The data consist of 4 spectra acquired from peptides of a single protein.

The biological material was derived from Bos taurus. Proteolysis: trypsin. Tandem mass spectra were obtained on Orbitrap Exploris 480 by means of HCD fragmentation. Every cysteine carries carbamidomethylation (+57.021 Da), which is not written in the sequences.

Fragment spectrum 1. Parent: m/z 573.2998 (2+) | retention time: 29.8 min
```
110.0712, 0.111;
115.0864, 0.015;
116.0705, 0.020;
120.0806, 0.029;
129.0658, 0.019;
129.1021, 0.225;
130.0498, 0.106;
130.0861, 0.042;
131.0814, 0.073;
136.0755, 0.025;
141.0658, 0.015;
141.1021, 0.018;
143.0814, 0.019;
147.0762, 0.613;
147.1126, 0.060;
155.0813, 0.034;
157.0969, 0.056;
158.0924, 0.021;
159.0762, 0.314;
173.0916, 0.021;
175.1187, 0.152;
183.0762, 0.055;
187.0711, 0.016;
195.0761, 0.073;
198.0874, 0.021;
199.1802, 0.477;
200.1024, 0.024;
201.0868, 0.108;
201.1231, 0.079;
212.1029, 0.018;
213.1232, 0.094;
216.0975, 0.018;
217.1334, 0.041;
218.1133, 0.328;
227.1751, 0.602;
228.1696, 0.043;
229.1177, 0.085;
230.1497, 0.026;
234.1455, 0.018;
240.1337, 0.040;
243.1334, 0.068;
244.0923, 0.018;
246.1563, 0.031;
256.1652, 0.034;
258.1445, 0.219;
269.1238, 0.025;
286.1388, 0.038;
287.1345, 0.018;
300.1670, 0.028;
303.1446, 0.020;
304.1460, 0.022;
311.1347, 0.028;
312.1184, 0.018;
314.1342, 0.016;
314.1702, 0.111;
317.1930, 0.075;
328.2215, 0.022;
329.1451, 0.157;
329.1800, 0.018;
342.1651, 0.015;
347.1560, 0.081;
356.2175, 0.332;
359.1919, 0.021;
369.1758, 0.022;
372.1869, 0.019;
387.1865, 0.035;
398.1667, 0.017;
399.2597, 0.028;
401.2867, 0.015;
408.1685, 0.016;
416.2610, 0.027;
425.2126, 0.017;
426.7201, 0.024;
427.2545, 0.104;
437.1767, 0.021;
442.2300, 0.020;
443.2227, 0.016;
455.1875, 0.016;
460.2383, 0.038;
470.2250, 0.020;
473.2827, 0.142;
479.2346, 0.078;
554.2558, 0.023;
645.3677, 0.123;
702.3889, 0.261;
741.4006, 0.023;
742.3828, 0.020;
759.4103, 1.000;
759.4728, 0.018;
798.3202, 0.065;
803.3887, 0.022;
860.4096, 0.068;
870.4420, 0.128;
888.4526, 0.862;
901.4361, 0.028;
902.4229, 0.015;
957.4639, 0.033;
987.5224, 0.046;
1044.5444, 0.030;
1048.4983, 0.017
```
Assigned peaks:
mz,ion
175.1187,y(1) +R
246.1563,y(2) +A
317.1930,y(3) +A
416.2610,y(4) +V
473.2827,y(5) +G
645.3677,y(7) +AT
702.3889,y(8) +G
759.4103,y(9) +G
888.4526,y(10) +E
987.5224,y(11) +V
1044.5444,y(12) +G
159.0762,b(2) +TG
258.1445,b(3) +V
387.1865,b(4) +E
158.0924,y(1)-NH3
300.1670,y(3)-NH3
741.4006,y(9)-H2O
742.3828,y(9)-NH3
870.4420,y(10)-H2O
141.0658,b(2)-H2O
240.1337,b(3)-H2O
369.1758,b(4)-H2O
554.2558,b(7)-H2O
131.0814,a(2)
230.1497,a(3)
359.1919,a(4)
115.0864,internal-AA-CO
129.0658,internal-GA
129.1021,internal-GV-CO
143.0814,internal-AA
155.0813,internal-AT-H2O
157.0969,internal-GV
173.0916,internal-AT
187.0711,internal-EG
201.1231,internal-VE-CO
229.1177,internal-VE
244.0923,internal-EGG
286.1388,internal-GVE
287.1345,internal-GGAT
329.1800,internal-ATGV
Candidates: {"TGVEGGATGVAAR": "almost certain, 99%"}

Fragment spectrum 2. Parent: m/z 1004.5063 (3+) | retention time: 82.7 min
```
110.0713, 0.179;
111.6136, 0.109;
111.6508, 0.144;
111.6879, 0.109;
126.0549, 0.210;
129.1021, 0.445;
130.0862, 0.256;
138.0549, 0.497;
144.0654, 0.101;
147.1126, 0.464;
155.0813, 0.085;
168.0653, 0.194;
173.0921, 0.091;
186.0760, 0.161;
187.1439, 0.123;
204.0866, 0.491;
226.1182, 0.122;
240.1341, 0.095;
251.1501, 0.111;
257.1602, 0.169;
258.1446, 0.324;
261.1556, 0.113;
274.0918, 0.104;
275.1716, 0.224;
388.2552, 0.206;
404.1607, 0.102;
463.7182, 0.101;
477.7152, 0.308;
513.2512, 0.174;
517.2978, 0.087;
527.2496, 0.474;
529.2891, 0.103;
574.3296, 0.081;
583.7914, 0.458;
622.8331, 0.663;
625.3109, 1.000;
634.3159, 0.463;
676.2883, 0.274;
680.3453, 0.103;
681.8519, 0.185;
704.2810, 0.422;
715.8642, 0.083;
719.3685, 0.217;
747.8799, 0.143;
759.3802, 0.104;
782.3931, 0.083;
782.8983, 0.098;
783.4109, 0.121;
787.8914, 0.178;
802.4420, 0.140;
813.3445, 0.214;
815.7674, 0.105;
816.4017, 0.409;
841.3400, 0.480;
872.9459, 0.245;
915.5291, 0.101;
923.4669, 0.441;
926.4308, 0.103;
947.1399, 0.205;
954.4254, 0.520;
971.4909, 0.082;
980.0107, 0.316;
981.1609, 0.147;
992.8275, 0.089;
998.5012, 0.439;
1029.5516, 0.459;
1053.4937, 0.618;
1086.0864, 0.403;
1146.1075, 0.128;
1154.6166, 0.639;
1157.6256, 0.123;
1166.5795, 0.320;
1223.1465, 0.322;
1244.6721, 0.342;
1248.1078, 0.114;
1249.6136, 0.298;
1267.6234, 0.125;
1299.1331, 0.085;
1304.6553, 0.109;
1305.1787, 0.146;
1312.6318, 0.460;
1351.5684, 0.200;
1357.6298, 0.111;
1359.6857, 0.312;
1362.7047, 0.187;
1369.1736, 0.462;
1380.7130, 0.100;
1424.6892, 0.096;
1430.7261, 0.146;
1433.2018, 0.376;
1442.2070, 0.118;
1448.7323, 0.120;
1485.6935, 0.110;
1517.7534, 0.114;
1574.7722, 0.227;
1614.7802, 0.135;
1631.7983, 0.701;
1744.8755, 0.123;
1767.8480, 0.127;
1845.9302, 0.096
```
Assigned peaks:
mz,ion
147.1126,y(1) +K
275.1716,y(2) +Q
388.2552,y(3) +L
517.2978,y(4) +E
802.4420,y(6) +RE
915.5291,y(7) +L
1157.6256,y(9) +QN
622.8331,y(10)^2 +S
1359.6857,y(11) +D
680.3453,y(11)^2
1430.7261,y(12) +A
715.8642,y(12)^2
1517.7534,y(13) +S
759.3802,y(13)^2
1574.7722,y(14) +G
787.8914,y(14)^2
1631.7983,y(15) +G
816.4017,y(15)^2
1744.8755,y(16) +I
872.9459,y(16)^2
1845.9302,y(17) +T
923.4669,y(17)^2
980.0107,y(18)^2 +L
1086.0864,y(20)^2 +LV
1154.6166,y(21)^2 +H
1223.1465,y(22)^2 +H
947.1399,y(25)^3 +ACY
173.0921,b(2) +AT
404.1607,b(4) +AC
704.2810,b(6) +YH
841.3400,b(7) +H
954.4254,b(8) +L
477.7152,b(8)^2
1053.4937,b(9) +V
527.2496,b(9)^2
1166.5795,b(10) +L
583.7914,b(10)^2
1267.6234,b(11) +T
634.3159,b(11)^2
1380.7130,b(12) +I
719.3685,b(13)^2 +G
747.8799,b(14)^2 +G
1767.8480,b(17) +SAD
1248.1078,b(23)^2
1312.6318,b(24)^2 +E
1369.1736,b(25)^2 +L
1433.2018,b(26)^2 +Q
129.1021,y(1)-H2O
130.0862,y(1)-NH3
257.1602,y(2)-H2O
258.1446,y(2)-NH3
1614.7802,y(15)-NH3
971.4909,y(18)-NH3^2
1146.1075,y(21)-NH3^2
155.0813,b(2)-H2O
226.1182,b(3)-H2O
1249.6136,b(11)-H2O
625.3109,b(11)-H2O^2
1362.7047,b(12)-H2O
681.8519,b(12)-H2O^2
782.3931,b(15)-H2O^2
1424.6892,b(26)-NH3^2
676.2883,a(6)
813.3445,a(7)
926.4308,a(8)
998.5012,parent-H2O^3
251.1501,internal-HL
110.0713,imm. H
782.8983,b(15)-H2O^2 M+1
Candidates: {"ATACYHHLVLTIGGSADSQNLREELQK": "almost certain, 99%"}

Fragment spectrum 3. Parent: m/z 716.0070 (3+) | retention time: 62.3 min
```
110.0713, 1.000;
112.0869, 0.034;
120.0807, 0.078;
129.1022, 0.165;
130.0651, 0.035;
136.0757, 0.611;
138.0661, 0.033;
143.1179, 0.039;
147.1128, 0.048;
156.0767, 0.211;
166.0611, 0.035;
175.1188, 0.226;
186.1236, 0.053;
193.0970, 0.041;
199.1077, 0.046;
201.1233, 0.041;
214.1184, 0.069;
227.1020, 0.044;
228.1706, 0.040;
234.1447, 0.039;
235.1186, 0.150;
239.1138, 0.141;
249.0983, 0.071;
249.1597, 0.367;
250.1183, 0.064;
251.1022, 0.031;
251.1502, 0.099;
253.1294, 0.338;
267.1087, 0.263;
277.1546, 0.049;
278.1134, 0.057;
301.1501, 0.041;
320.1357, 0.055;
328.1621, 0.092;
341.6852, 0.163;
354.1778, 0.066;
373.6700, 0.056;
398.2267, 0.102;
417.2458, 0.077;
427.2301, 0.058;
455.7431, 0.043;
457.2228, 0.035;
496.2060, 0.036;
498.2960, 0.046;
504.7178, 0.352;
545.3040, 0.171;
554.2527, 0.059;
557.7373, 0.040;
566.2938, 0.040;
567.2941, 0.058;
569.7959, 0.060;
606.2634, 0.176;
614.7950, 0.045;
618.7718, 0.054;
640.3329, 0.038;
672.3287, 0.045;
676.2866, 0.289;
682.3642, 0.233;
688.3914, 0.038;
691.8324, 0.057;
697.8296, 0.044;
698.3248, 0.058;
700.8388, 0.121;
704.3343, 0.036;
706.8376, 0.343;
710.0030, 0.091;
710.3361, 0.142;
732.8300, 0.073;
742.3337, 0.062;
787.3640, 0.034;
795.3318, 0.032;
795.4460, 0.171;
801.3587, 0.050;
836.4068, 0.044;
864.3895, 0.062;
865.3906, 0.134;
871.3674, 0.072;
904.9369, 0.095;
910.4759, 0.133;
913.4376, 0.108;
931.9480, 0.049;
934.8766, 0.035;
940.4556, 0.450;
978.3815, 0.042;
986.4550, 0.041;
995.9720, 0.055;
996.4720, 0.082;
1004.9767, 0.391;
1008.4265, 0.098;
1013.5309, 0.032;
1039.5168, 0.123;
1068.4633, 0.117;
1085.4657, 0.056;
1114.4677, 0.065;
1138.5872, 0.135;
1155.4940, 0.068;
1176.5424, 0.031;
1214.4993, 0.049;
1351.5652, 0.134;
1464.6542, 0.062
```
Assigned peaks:
mz,ion
175.1188,y(1) +R
417.2458,y(3) +LE
545.3040,y(4) +Q
682.3642,y(5) +H
341.6852,y(5)^2
795.4460,y(6) +L
398.2267,y(6)^2
910.4759,y(7) +D
455.7431,y(7)^2
1039.5168,y(8) +E
1138.5872,y(9) +V
569.7959,y(9)^2
700.8388,y(11)^2 +FD
836.4068,y(13)^2 +RD
904.9369,y(14)^2 +H
940.4556,y(15)^2 +A
1004.9767,y(16)^2 +E
267.1087,b(2) +HE
373.6700,b(6)^2
1008.4265,b(8) +FD
504.7178,b(8)^2
554.2527,b(9)^2 +V
618.7718,b(10)^2 +E
1351.5652,b(11) +D
676.2866,b(11)^2
1464.6542,b(12) +L
732.8300,b(12)^2
801.3587,b(13)^2 +H
865.3906,b(14)^2 +Q
986.4550,b(16)^2 +LE
691.8324,y(11)-H2O^2
931.9480,y(15)-NH3^2
995.9720,y(16)-H2O^2
996.4720,y(16)-NH3^2
249.0983,b(2)-H2O
320.1357,b(3)-H2O
496.2060,b(8)-NH3^2
239.1138,a(2)
710.0030,parent-H2O^3
710.3361,parent-NH3^3
251.1502,internal-LH
110.0713,imm. H
112.0869,imm. R-NH3
120.0807,imm. F
Candidates: {"HEAHRDFDVEDLHQLER": "almost certain, 99%"}

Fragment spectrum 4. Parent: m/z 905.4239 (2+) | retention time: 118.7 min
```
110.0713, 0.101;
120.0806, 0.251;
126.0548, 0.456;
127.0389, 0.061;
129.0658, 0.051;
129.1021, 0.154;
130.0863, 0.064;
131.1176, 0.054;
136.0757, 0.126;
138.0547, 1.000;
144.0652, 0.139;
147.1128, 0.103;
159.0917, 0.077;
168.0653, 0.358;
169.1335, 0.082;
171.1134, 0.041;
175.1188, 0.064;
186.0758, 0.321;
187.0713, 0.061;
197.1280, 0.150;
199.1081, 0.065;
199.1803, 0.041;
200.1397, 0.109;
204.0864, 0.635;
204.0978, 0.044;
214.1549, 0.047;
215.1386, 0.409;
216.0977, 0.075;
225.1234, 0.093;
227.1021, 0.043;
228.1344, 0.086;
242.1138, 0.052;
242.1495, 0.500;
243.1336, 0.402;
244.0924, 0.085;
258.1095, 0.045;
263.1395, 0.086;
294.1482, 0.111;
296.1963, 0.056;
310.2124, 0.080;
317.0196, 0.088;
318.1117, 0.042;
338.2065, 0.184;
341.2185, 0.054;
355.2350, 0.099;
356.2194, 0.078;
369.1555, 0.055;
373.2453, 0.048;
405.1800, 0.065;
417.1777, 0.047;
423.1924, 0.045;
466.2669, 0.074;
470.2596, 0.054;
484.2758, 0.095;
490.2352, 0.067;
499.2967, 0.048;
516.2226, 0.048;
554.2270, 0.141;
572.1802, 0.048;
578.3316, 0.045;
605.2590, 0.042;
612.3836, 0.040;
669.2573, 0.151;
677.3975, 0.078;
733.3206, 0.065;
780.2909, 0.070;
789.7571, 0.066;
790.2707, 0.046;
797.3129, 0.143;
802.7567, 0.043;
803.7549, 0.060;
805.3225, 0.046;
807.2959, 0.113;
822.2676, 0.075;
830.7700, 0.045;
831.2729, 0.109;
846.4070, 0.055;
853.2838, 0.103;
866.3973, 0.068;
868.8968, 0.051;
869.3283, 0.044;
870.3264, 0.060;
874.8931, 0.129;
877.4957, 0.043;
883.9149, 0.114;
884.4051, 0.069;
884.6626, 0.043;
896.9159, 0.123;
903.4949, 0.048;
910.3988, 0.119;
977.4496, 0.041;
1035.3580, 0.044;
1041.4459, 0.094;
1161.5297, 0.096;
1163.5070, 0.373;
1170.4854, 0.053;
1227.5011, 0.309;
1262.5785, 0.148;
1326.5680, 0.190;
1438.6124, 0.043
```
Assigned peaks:
mz,ion
147.1128,y(1) +K
294.1482,y(2) +M(+15.99)
423.1924,y(3) +E
554.2270,y(4) +M
669.2573,y(5) +D
797.3129,y(6) +Q
910.3988,y(7) +I
1041.4459,y(8) +M
1170.4854,y(9) +E
1227.5011,y(10) +G
1326.5680,y(11) +V
243.1336,b(2) +EI
356.2194,b(3) +L
484.2758,b(4) +Q
129.1021,y(1)-H2O
130.0863,y(1)-NH3
405.1800,y(3)-H2O
490.2352,y(4)-CH4SO
733.3206,y(6)-CH4SO
780.2909,y(6)-NH3
846.4070,y(7)-CH4SO
1163.5070,y(10)-CH4SO
605.2590,y(10)-H2O^2
1262.5785,y(11)-CH4SO
225.1234,b(2)-H2O
338.2065,b(3)-H2O
466.2669,b(4)-H2O
215.1386,a(2)
896.9159,parent-NH3^2
318.1117,internal-GEM
341.2185,internal-LQV
355.2350,internal-ILQ
417.1777,internal-VGEM
Candidates: {"EILQVGEMIQDMEM(+15.99)K": "almost certain, 99%"}

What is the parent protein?
Regulator of G-protein signaling 9-binding protein (RGS9BP, Q8MJG0).

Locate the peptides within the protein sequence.
ATACYHHLVLTIGGSADSQNLREELQK (16-42), TGVEGGATGVAAR (115-127), HEAHRDFDVEDLHQLER (136-152), EILQVGEMIQDMEMK (153-167).

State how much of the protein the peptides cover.
Sequence coverage is 30% (72 of 237 residues).